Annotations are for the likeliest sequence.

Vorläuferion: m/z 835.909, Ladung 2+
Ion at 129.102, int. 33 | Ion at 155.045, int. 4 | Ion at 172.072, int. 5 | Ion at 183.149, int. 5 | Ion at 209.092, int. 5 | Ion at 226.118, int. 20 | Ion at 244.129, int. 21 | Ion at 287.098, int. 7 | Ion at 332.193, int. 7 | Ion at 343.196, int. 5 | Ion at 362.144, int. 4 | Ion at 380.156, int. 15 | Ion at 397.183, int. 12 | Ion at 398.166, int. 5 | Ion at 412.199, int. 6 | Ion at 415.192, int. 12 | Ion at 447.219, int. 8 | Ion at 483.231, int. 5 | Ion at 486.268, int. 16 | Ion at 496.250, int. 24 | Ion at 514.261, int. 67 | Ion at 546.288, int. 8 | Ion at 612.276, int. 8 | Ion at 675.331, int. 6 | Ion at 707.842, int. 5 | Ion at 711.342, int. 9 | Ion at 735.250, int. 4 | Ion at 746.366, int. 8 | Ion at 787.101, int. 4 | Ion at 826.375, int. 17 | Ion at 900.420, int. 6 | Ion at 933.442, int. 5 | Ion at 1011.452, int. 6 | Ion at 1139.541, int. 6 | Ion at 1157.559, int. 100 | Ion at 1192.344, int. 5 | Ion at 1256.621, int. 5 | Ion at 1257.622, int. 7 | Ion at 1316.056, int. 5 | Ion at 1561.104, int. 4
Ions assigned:
mz,ion
332.193,y3 +GQK
447.219,y4 +D
546.288,y5 +V
675.331,y6 +E
746.366,y7 +A
1157.559,y11
1256.621,y12 +V
172.072,b2 +GN
287.098,b3 +D
415.192,b4 +K
514.261,b5 +V
129.102,y1-H2O
1139.541,y11-H2O
155.045,b2-NH3
397.183,b4-H2O
398.166,b4-NH3
496.250,b5-H2O
486.268,a5
226.118,int PGA
244.129,int DK
343.196,int DKV
412.199,int PGAW
483.231,int PGAWA
612.276,int PGAWAE
1257.622,y12 isotope
Candidates:
- GNDKVPGAWAEVDGQK (confidence 0.99)
Modified residues: none
Chemical formula: C72H111N21O25
Calculated mass: 1669.8060 Da
Intensity explained: 81%
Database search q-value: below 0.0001
From protein: formyltetrahydrofolate dehydrogenase (aldh1l1, A0A8C4HCS5)
Observed mass: 1669.803 Da
Residues whose order the peaks leave open: G1-N2, P6-W9, G14-K16

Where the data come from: Organism: Dicentrarchus labrax. The sample: material: liver; time: 85 days of feeding. Proteins were cut into peptides with trypsin. Analysis was carried out on Q Exactive.